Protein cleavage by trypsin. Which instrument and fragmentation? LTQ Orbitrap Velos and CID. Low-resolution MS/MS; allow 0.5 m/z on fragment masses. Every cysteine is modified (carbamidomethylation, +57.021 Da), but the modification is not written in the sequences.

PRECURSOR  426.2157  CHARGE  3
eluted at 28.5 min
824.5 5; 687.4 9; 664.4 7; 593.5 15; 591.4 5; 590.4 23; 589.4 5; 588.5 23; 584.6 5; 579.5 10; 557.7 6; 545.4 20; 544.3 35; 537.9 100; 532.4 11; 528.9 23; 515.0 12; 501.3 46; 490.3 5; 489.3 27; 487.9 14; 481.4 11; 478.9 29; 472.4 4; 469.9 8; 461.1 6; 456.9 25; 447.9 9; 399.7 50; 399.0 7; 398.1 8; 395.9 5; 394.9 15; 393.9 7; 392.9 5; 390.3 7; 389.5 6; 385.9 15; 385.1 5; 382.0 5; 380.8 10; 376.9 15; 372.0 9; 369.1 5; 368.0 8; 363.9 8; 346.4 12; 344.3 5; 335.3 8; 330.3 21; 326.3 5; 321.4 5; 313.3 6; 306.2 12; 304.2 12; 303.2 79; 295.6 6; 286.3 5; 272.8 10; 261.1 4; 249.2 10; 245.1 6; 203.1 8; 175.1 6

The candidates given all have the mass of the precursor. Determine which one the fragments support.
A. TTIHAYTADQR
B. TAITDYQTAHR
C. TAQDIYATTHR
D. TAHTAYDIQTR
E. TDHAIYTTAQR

The answer is A.

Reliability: secure
Explained peaks:
y2	303.2
y4	489.3
y5	590.4
y7	824.5
y8^2	481.4
y9^2	537.9
y10^2	588.5
b2	203.1
b6	687.4
b6^2	344.3
b7^2	394.9
b9^2	487.9
b6-18^2	335.3
b7-18^2	385.9
b9-18^2	478.9
y4 M+1	490.3
y5 M+1	591.4